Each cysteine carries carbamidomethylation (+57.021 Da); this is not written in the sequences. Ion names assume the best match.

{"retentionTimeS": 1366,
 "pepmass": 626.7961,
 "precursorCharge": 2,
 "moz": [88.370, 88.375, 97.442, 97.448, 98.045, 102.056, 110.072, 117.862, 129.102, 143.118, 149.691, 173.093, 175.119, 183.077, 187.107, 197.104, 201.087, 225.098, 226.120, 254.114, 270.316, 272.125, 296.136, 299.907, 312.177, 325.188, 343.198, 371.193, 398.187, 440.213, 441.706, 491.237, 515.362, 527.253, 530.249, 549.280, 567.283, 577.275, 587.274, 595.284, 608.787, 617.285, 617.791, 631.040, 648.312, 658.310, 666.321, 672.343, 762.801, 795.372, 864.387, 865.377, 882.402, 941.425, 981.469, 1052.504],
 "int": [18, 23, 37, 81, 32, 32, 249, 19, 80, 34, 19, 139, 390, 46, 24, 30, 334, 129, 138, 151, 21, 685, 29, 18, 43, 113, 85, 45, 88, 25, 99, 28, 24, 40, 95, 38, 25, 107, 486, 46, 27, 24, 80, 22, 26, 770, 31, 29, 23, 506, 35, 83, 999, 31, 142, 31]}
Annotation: 102.056 [a1]; 110.072 [imm. H]; 173.093 [a2]; 175.119 [y1]; 183.077 [b2-H2O]; 187.107 [int VS]; 197.104 [int SH-CO]; 201.087 [b2]; 225.098 [int SH]; 254.114 [b3-H2O]; 272.125 [b3]; 296.136 [int SHA]; 312.177 [y2]; 343.198 [a4]; 371.193 [b4]; 398.187 [y7²⁺]; 440.213 [b5-H2O]; 441.706 [y8²⁺]; 491.237 [y9²⁺]; 530.249 [y4]; 577.275 [b6-H2O]; 587.274 [y5]; 595.284 [b6]; 617.791 [parent-H2O²⁺]; 648.312 [b7-H2O]; 658.310 [y6]; 666.321 [b7]; 795.372 [y7]; 864.387 [y8-H2O]; 865.377 [y8-NH3]; 882.402 [y8]; 941.425 [b10]; 981.469 [y9]; 1052.504 [y10]
Candidate: EAAVSHAGSMHR [confident]
Mods: none; Calculated mass: 1251.5779 Da; Share of listed intensity explained: 87%; Backbone bonds with an ion: 9 of 11; Protein: Nck-associated protein 1 (Nckap1, P28660); Protein positions: 329-340; Precursor neutral mass: 1251.578 Da

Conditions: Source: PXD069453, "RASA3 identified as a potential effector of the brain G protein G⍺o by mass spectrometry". The origin of the sample is Mus musculus. Whole brain lysate pretreated with GDP or GTPγS; anti-Gαo or control IgG crosslinked-bead IP; short SDS-PAGE gel plug, in-gel trypsin digestion; nanoACQUITY UPLC C18, Q Exactive Plus DDA HCD. Experimental condition: material: whole brain lysate immunoprecipitate; treatment: control IgG IP; extract: gel plug in-gel tryptic digest. Protein digestion was performed with trypsin. Recorded with HCD fragmentation (instrument: Q Exactive Plus).